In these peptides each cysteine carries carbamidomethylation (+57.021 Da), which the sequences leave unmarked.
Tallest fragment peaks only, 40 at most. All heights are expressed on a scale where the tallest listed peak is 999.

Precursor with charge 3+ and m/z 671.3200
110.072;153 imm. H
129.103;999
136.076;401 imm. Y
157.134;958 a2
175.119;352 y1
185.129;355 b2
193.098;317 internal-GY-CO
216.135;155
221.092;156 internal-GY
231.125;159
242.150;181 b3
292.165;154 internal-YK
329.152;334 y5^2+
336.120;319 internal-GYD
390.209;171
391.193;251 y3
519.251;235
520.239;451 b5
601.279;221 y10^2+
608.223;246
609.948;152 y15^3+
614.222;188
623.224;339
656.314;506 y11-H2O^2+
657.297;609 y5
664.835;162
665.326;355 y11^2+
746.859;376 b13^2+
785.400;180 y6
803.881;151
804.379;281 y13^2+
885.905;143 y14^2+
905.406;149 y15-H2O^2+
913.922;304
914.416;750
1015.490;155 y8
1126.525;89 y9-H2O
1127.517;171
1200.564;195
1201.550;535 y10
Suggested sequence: ALGYDYKGETEKHESQ[Deamidated]R
Estimated confidence: confident
Alternatives: none
PTMs: deamidation on Q16 | Theoretical neutral mass: 2010.9283 Da | Precursor error: +4.9 ppm | Share of listed intensity explained: 66% | Backbone bonds with an ion: 12 of 16 | Protein match: Hematopoietic lineage cell-specific protein (HCLS1, P14317) | Precursor neutral mass: 2010.938 Da

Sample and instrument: The biological source of the sample is Homo sapiens. The data were collected using HCD fragmentation.